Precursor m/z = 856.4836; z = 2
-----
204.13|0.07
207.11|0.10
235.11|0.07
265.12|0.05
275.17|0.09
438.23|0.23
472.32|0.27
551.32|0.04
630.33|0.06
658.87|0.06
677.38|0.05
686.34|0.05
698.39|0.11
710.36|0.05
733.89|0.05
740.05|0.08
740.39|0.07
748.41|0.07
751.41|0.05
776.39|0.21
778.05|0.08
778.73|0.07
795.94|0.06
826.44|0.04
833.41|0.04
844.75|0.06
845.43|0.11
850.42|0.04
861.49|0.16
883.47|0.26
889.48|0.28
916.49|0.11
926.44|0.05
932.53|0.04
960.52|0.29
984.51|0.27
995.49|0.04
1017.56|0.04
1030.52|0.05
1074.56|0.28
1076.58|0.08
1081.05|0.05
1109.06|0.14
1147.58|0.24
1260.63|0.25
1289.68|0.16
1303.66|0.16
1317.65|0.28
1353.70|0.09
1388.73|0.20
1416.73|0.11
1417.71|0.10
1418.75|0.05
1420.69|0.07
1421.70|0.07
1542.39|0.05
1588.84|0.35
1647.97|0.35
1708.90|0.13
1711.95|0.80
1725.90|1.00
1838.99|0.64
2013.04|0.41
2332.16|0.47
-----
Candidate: RIM(+15.99)LFALNTYNIVK
Est. probability: 90%
Alternatives: none
Elemental formula: C79H130N20O20S
Monoisotopic mass: 1710.9491 Da
Precursor error: +2.1 ppm
Matched intensity: 13%
Cleavages seen: 6 of 13
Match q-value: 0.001
Protein match: Uncharacterized protein (CAALFM_C306050CA, A0A1D8PKI6)
Position in protein: 86-99
Species: Candida albicans
Residues whose order the peaks leave open: R1-F5, N8-T9, Y10-N11, V13-K14
Peak assignments:
677.38  b5
733.89  b12++
748.41  b6
861.49  b7
1017.56  y9-H2O
1076.58  b9
1353.70  b11
1711.95  prec

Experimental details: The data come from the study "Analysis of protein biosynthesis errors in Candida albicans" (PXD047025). Sample from Candida albicans. The study develops mass spectrometry and bioinformatics pipelines to detect low-level amino acid misincorporation across the Candida albicans proteome. It compares a wild-type strain with an engineered strain that misincorporates leucine at high levels at CUG codons. Each lysate was split into 8 gel fractions, and the fractions were reinjected using exclusion lists. Experimental condition: strain: T0; genotype: wild type; material: cells; medium: YPD; time: exponential phase (OD 1.0-1.5). enzyme=trypsin. For these measurements the instrument was Q Exactive.